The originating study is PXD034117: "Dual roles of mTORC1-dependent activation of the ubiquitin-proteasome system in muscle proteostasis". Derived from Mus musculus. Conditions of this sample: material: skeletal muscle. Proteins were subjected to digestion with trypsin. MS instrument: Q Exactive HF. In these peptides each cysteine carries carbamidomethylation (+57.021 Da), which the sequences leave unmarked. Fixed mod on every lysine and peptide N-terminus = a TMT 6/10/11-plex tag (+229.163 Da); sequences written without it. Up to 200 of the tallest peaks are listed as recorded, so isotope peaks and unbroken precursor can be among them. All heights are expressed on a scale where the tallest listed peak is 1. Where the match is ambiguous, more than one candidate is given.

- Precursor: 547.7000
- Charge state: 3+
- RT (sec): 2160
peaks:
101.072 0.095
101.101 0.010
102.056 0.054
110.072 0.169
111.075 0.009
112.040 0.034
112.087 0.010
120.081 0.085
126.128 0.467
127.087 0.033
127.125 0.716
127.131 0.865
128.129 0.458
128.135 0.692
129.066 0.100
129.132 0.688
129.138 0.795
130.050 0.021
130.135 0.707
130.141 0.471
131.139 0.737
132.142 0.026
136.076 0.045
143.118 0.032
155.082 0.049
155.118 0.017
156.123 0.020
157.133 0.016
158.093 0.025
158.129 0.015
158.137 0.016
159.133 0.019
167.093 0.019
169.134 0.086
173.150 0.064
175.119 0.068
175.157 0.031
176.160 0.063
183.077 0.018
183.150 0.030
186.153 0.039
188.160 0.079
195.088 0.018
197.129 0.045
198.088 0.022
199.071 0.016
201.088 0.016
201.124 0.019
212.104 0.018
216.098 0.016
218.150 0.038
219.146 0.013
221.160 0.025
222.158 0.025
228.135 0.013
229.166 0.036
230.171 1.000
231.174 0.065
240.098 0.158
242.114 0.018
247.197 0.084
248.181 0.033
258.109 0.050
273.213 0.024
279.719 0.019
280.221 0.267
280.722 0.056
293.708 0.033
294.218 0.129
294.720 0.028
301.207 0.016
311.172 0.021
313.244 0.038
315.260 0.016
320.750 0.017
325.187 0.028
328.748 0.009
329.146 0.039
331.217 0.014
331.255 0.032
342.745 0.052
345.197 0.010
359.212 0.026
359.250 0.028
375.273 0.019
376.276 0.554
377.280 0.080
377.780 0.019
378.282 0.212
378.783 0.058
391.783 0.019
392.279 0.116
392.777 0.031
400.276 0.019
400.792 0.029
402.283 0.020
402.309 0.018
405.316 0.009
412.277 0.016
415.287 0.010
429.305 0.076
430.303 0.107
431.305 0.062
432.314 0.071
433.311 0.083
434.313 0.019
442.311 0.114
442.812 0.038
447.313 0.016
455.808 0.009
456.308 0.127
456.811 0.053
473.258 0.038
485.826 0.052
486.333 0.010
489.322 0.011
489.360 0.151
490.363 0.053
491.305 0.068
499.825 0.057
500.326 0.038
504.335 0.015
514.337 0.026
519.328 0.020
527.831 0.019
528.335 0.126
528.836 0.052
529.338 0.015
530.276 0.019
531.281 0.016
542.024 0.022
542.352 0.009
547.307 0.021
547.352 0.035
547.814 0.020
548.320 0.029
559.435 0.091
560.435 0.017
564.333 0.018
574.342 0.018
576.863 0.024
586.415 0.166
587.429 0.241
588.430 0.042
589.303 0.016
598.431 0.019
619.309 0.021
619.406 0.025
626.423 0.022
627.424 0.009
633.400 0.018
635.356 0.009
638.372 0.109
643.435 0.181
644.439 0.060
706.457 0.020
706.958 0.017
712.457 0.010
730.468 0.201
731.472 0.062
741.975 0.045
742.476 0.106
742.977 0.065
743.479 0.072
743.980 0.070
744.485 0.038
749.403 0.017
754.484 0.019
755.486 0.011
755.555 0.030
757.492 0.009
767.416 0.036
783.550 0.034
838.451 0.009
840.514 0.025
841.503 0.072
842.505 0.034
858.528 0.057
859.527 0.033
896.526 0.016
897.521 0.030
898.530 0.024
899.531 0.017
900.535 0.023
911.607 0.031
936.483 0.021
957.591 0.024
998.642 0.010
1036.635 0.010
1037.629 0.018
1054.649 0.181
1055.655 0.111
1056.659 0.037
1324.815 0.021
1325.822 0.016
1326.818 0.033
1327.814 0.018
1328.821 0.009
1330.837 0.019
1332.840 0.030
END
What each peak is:
376.276	y1 +K
489.360	y2 +L
586.415	y3 +P
293.708	y3²⁺
643.435	y4 +G
730.468	y5 +S
858.528	y6 +Q
957.591	y7 +V
1054.649	y8 +P
527.831	y8²⁺
587.429	b1 +K
294.218	b1²⁺
342.745	b2²⁺ +P
783.550	b3 +V
392.279	b3²⁺
911.607	b4 +Q
456.308	b4²⁺
998.642	b5 +S
499.825	b5²⁺
528.335	b6²⁺ +G
576.863	b7²⁺ +P
633.400	b8²⁺ +L
359.250	y1-NH3
712.457	y5-H2O
840.514	y6-H2O
841.503	y6-NH3
1036.635	y8-H2O
1037.629	y8-NH3
519.328	b6-H2O²⁺
559.435	a1
755.555	a3
542.024	parent-NH3³⁺
242.114	int(SGP)
325.187	int(PVQ)
101.072	imm Q
230.171	tag ion
126.128	tag reporter
127.125	tag reporter
127.131	tag reporter
128.129	tag reporter
128.135	tag reporter
129.132	tag reporter
129.138	tag reporter
130.135	tag reporter
130.141	tag reporter
131.139	tag reporter
132.142	tag reporter iso1
231.174	tag ion iso1
294.720	b1²⁺ iso1
377.280	y1 iso1
392.777	b3²⁺ iso1
456.811	b4²⁺ iso1
490.363	y2 iso1
500.326	b5²⁺ iso1
528.836	b6²⁺ iso1
529.338	b6²⁺ iso2
560.435	a1 iso1
588.430	b1 iso1
644.439	y4 iso1
731.472	y5 iso1
842.505	y6-NH3 iso1
859.527	y6 iso1
1055.655	y8 iso1
1056.659	y8 iso2
Peptide: KPVQSGPLK, 0.90
Modified residues: only the fixed ones
Chemical formula: C67[13C]12H136N15[15N]3O18
Theoretical neutral mass: 1640.0594 Da
Precursor error: +11.4 ppm
Matched intensity: 70%
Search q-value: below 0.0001
Species: Mus musculus